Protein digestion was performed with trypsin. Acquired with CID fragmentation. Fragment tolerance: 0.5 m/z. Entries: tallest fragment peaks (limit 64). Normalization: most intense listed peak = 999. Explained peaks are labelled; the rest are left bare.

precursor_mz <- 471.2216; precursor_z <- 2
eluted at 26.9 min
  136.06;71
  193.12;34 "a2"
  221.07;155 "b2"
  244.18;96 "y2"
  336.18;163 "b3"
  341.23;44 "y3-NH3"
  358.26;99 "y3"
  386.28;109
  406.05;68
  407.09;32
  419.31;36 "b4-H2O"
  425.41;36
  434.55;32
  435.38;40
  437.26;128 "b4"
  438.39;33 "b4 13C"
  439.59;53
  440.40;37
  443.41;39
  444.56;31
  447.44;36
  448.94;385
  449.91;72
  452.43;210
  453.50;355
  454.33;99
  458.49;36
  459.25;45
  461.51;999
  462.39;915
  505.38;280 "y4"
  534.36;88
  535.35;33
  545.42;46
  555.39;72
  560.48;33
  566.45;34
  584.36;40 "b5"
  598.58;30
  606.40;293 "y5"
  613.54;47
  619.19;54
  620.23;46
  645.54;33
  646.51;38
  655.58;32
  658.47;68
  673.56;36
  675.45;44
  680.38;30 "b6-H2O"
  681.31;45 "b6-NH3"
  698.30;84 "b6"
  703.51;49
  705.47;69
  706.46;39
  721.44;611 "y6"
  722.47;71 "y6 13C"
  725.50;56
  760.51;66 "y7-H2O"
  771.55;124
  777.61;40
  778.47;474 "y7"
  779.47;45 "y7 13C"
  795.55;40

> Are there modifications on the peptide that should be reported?
No.

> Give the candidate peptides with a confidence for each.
{"YGDTFNPK": "confident"}

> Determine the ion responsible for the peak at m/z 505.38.
It is y4 at m/z 505.38: the last 4 residues (FNPK), charge 1+.

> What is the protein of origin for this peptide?
ATP-binding cassette, subfamily B (SAMN02745229_04103, A0A1M6GK23, Butyrivibrio fibrisolvens), residues 347 to 354.

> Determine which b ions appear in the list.
b2, b3, b4, b5 and b6.